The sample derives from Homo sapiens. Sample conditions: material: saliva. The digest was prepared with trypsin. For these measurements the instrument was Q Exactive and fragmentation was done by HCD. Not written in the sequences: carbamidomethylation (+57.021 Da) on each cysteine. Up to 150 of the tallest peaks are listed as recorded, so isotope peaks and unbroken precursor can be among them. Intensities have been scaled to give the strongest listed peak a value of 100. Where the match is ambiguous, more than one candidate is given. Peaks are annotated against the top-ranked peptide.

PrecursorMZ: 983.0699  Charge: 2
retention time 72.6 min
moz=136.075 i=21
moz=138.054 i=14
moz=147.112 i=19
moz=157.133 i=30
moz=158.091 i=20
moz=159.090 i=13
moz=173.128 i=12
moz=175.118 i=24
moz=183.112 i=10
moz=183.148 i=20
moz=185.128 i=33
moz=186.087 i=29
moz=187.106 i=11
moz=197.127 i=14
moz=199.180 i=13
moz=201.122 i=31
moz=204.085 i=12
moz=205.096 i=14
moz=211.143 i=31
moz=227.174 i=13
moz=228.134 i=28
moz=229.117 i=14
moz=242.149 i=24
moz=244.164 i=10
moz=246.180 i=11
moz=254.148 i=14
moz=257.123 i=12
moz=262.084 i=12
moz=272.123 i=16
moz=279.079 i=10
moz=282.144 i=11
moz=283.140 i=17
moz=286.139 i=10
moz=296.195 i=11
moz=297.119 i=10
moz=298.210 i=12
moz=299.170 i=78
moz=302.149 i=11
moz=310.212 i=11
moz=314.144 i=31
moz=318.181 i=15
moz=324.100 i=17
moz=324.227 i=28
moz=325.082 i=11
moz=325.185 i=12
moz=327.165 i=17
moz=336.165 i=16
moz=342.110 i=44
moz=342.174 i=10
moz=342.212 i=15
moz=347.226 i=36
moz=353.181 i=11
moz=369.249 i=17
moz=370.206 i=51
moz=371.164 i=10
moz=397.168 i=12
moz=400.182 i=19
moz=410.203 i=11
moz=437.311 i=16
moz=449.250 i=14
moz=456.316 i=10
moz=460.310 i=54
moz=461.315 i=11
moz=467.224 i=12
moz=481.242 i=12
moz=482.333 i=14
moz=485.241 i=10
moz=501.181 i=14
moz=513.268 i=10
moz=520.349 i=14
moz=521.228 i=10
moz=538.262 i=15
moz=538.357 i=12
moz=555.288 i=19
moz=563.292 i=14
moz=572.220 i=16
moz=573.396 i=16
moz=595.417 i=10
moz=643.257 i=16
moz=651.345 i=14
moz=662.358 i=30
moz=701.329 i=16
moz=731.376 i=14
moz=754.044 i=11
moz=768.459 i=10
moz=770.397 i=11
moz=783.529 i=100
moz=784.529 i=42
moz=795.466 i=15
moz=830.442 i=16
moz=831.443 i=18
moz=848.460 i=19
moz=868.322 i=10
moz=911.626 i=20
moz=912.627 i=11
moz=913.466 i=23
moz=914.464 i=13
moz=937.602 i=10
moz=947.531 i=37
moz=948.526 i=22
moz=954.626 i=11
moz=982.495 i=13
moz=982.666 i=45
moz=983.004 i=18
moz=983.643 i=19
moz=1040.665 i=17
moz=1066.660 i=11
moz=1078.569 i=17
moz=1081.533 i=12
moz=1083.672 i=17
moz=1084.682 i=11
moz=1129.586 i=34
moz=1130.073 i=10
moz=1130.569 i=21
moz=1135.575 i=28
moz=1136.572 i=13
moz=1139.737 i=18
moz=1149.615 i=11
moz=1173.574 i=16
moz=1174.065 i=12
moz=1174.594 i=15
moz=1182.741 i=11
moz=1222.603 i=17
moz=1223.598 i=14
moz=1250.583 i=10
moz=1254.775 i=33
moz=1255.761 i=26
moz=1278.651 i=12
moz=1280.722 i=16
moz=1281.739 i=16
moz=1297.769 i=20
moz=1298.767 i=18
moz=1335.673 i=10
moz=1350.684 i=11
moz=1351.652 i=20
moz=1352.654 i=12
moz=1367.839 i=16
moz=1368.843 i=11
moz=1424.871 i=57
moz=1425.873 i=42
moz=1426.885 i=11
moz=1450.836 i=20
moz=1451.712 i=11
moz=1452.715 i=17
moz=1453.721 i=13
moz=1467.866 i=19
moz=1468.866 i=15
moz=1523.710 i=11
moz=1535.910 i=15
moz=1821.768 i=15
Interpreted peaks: 783.529 y(7); 299.170 b(3); 460.310 y(4); 370.206 b(4); 784.529 y(7) isotope; 347.226 y(3); 185.128 b(2); 314.144 internal NAQ; 157.133 a(2); 324.227 internal PLI; 1450.836 y(13)-17; 1297.769 y(11); 555.288 b(6); 1467.866 y(13); 147.112 y(1); 1298.767 y(11) isotope; 1083.672 y(9); 573.396 y(5); 437.311 internal PLIL; 538.262 b(6)-17; 1468.866 y(13) isotope; 342.212 a(4); 651.345 b(7)-17; 257.123 internal AQG; 481.242 b(5)-17; 538.357 internal PLILT; 1182.741 y(10); 954.626 y(8); 282.144 b(3)-17; 246.180 y(2); 461.315 y(4) isotope; 1084.682 y(9) isotope; 353.181 b(4)-17; 286.139 internal GLD; 937.602 y(8)-17; 371.164 internal NAQG
Proposed peptide: ALNAQGLDVEK(carb)PLILTVK
Match probability: 0.90
Other possibilities: none
Modified residues: carbamylation on K11
Intensity explained: 31%
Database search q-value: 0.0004
Protein match: Desmoglein-3 (DSG3, P32926)
Protein positions: 129-146
Protein's organism: Homo sapiens
Order not fixed by the main ion series: A1-L2, P12-L13